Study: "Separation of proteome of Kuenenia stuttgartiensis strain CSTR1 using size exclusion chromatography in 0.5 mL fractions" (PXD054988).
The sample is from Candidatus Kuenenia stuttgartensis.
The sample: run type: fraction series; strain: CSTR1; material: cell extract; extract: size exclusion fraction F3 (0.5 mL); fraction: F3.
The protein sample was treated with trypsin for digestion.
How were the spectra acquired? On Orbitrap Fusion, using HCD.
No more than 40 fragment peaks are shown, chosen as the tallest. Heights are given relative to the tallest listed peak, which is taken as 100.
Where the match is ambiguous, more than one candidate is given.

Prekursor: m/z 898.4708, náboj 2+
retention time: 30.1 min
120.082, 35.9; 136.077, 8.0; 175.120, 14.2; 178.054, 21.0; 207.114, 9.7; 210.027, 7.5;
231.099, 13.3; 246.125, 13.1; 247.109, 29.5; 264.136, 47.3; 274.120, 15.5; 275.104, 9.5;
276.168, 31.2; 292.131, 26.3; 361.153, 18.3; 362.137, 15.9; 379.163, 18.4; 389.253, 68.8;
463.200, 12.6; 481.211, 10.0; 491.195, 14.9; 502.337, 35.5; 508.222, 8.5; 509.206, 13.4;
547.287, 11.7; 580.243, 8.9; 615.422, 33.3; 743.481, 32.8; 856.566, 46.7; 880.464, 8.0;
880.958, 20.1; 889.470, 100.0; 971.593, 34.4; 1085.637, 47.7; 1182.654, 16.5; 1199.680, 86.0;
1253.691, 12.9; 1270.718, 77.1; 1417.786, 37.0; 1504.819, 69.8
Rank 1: QYSFANNDLQLIITR
Conf.: very strong
Mass error: +0.3 ppm | Share of listed intensity explained: 85% | Cleavages seen: 13 of 14 | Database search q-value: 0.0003 | Protein: Similar to ResB-like c-type cytochrome synthesis protein (resB, Q1PZJ2) | Protein positions: 454-468 | Protein's organism: Kuenenia stuttgartiensis | Order not shown by the fragments: Q1-Y2
What each peak is:
175.120: y(1)
276.168: y(2)
389.253: y(3)
502.337: y(4)
615.422: y(5)
743.481: y(6)
856.566: y(7)
971.593: y(8)
1085.637: y(9)
1199.680: y(10)
1270.718: y(11)
1417.786: y(12)
1504.819: y(13)
292.131: b(2)
379.163: b(3)
1182.654: y(10)-NH3
1253.691: y(11)-NH3
274.120: b(2)-H2O
275.104: b(2)-NH3
361.153: b(3)-H2O
362.137: b(3)-NH3
508.222: b(4)-H2O
509.206: b(4)-NH3
580.243: b(5)-NH3
264.136: a(2)
889.470: prec-H2O²⁺
120.082: imm F
136.077: imm Y